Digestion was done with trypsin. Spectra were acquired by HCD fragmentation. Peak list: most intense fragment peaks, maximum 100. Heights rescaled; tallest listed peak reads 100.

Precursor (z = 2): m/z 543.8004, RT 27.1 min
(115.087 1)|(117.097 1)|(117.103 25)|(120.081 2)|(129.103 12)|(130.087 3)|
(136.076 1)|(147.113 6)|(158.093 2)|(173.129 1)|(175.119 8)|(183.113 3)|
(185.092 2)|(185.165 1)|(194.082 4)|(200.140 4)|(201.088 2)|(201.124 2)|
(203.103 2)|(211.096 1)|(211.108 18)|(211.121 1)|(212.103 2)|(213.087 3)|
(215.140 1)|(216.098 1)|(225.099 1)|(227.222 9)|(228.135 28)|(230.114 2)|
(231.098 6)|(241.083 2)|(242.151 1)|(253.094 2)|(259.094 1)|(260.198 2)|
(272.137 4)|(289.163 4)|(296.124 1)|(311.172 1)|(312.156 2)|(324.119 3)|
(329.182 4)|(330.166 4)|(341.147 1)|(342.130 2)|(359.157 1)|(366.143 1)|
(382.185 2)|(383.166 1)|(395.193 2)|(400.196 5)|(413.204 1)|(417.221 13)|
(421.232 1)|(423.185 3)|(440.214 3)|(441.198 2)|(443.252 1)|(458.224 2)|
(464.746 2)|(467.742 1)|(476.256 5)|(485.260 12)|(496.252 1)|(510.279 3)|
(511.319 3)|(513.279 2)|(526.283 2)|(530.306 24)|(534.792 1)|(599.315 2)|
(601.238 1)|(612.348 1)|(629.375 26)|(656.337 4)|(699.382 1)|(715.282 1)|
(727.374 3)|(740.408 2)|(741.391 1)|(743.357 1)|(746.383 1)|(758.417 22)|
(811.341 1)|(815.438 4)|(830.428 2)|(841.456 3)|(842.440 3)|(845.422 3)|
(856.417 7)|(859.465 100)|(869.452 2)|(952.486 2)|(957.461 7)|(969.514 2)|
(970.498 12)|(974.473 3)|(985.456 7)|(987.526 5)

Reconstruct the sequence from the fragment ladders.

The precursor appears at m/z 543.8004 with charge 2+; its neutral mass is 1085.586 Da.

Reading from the C-terminal end, the y series starts at water plus a proton (19.018):
y1 175.119: +156.101 = R
y2 289.163: +114.044 = N
y3 417.221: +128.058 = Q
y4 530.306: +113.085 = L/I
y5 629.375: +99.069 = V
y6 758.417: +129.042 = E
y7 859.465: +101.048 = T
y8 987.526: +128.061 = Q
Step from the last y ion to MH+: 99.07 = V

From a start of one proton (1.007), the b ions read from the N-terminal end:
b2 228.135: +227.128 = maybe A + R, or L/I + N, or Q + V; order not shown
b3 329.182: +101.047 = T
b4 458.224: +129.042 = E

The match is VQTEVIQNR (calculated mass 1085.583 Da). The mass differences alone cannot distinguish L from I.

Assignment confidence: high, 99%
Ion assignments: 175.119 = y(1), 289.163 = y(2), 417.221 = y(3), 530.306 = y(4), 629.375 = y(5), 758.417 = y(6), 859.465 = y(7), 987.526 = y(8), 228.135 = b(2), 329.182 = b(3), 458.224 = b(4), 158.093 = y(1)-NH3, 272.137 = y(2)-NH3, 400.196 = y(3)-NH3, 513.279 = y(4)-NH3, 612.348 = y(5)-NH3, 740.408 = y(6)-H2O, 741.391 = y(6)-NH3, 841.456 = y(7)-H2O, 842.440 = y(7)-NH3, 421.232 = y(7)-H2O^2, 969.514 = y(8)-H2O, 970.498 = y(8)-NH3, 485.260 = y(8)-H2O^2, 211.108 = b(2)-NH3, 311.172 = b(3)-H2O, 312.156 = b(3)-NH3, 440.214 = b(4)-H2O, 441.198 = b(4)-NH3, 200.140 = a(2), 534.792 = precursor-H2O^2, 203.103 = int. TE-CO, 212.103 = int. QT-H2O, 213.087 = int. TE-H2O, 230.114 = int. QT, 231.098 = int. TE, 242.151 = int. IQ, 330.166 = int. TEV, 341.147 = int. QTE-H2O, 359.157 = int. QTE, 443.252 = int. TEVI